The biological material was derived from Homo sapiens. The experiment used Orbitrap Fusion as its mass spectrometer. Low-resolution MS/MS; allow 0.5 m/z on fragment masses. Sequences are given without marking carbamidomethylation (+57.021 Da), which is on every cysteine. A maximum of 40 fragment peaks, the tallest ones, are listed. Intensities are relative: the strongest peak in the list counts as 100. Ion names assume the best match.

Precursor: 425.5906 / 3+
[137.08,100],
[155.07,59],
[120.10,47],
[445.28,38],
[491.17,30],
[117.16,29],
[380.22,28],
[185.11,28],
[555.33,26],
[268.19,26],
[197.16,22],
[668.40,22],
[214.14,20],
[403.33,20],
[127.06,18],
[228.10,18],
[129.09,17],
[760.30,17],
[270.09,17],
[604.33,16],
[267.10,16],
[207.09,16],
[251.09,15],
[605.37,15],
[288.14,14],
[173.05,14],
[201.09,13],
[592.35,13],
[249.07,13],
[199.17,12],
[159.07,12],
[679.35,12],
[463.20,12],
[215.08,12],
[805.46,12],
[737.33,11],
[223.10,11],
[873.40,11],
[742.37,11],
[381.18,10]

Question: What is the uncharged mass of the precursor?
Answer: The neutral mass is 1273.750 Da, from (m/z − 1.00728) × 3.

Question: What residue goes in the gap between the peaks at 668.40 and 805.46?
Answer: A difference of 137.06 is observed; it matches histidine (H), residue mass 137.06.

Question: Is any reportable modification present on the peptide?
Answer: Yes, the peptide carries a heavy SILAC label on K11.

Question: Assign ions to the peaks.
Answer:
* 137.08 = y1-H2O
* 155.07 = y1
* 228.10 = b2
* 268.19 = y2
* 403.33 = y7 2+
* 555.33 = y5
* 668.40 = y6
* 805.46 = y7

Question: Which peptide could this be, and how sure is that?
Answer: VQIEHISSLIK(+8.01)
ID confidence: 0.99

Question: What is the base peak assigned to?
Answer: What appears at m/z 137.08 is y1-H2O, namely the last residue (K), charge 1+ after loss of water.

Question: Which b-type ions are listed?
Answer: b2.

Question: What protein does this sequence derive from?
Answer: 26S proteasome non-ATPase regulatory subunit 11 (PSMD11, O00231), residues 345 to 355.

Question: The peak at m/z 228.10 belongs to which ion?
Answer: The signal at m/z 228.10 is annotated b2: the first 2 residues (VQ), charge 1+.